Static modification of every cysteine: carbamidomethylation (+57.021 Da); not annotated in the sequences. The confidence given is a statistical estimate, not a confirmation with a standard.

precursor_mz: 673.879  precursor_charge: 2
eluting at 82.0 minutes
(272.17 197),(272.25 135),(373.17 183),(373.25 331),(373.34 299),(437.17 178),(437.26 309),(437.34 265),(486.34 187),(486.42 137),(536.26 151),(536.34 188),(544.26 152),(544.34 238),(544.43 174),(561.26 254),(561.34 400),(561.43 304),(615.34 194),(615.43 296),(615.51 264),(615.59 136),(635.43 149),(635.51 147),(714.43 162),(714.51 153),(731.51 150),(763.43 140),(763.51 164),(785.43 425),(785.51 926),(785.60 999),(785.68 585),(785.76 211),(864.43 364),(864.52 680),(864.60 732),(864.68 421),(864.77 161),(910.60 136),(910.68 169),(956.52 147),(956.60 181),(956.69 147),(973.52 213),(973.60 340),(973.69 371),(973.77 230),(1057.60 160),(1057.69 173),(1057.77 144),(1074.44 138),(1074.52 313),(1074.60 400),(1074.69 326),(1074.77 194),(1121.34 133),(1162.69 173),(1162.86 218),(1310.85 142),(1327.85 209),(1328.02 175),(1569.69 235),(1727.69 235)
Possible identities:
- LAANITQVVFDR (70%)
- none of these (30%)
Neutral mass: 1345.743 Da
Marked peaks:
m/z 864.60: y7
m/z 437.26: y3
m/z 1162.86: y10
m/z 272.17: y2-H2O
m/z 536.34: y4
m/z 1057.69: b10
m/z 910.68: b9
m/z 763.51: y6
m/z 635.43: y5

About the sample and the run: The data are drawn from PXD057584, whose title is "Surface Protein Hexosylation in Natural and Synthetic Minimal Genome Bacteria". Organisms in this study: Mycoplasmoides genitalium G37 and Mycoplasma mycoides subsp. capri str. GM12. The study tests whether the surface protein hexosylation system, which uses hexoses cleaved from exogenous oligosaccharides, is conserved in minimal-genome mycoplasmas, including the synthetic minimal bacterium JCVI-Syn3A. Membrane-enriched proteins were digested and analysed by LC-MS/MS to find hexosylated peptides and sites. Conditions of this sample: strain: JCVI-Syn3A; material: membrane-enriched cell fraction; genotype: synthetic minimal genome; medium: SP4 medium with 3 mg/mL maltose; time: stationary phase; extract: trypsin/Lys-C digest, C18 cleanup. Proteins were digested with trypsin. Instrument used: LTQ Orbitrap Velos Pro. Fragments were measured at unit resolution, so match them within 0.5 m/z.